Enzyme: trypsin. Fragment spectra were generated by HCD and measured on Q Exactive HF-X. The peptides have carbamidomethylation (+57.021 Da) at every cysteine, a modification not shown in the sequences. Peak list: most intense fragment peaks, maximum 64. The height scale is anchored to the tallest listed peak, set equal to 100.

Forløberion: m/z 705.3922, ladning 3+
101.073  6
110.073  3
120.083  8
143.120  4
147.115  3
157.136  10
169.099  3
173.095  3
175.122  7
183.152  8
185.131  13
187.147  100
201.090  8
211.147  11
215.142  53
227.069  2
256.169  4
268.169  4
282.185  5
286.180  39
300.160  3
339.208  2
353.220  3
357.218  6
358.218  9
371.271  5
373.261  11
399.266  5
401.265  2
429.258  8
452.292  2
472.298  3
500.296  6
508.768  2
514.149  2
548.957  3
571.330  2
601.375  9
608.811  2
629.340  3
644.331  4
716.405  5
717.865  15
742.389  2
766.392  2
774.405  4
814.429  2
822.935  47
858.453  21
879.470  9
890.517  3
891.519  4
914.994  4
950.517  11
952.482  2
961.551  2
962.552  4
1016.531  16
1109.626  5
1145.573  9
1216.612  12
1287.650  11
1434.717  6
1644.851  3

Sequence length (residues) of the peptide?
19 residues.

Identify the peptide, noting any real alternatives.
TLAIAPLFAAEHYDLDVVR [0.99]

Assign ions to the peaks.
Imm-H 110.07
Imm-F 120.08
int LA-CO 157.14
int AP 169.10
int AE-CO 173.10
y1 175.12
int PL-CO 183.15
int LA 185.13
a2 187.15
int AE 201.09
int PL 211.15
b2 215.14
int AIA 256.17
b3-H2O 268.17
int IAP 282.19
b3 286.18
int AIAP 353.22
int PLF 358.22
a4 371.27
y3 373.26
b4 399.27
int APLF 429.26
b5-H2O 452.29
int PLFAA 500.30
y8^2 508.77
y5 601.38
y10^2 608.81
int PLFAAE 629.34
y11^2 644.33
y6 716.41
y12^2 717.87
y13^2 774.41
y14-NH3^2 814.43
y14^2 822.94
y15^2 858.45
y7 879.47
y16^2 914.99
y17^2 950.52
y8 1016.53
y9 1145.57
y10 1216.61
y11 1287.65
y12 1434.72
y14 1644.85

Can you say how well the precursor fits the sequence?
Referenced to the computed m/z of 705.3809, the error is +16.1 ppm.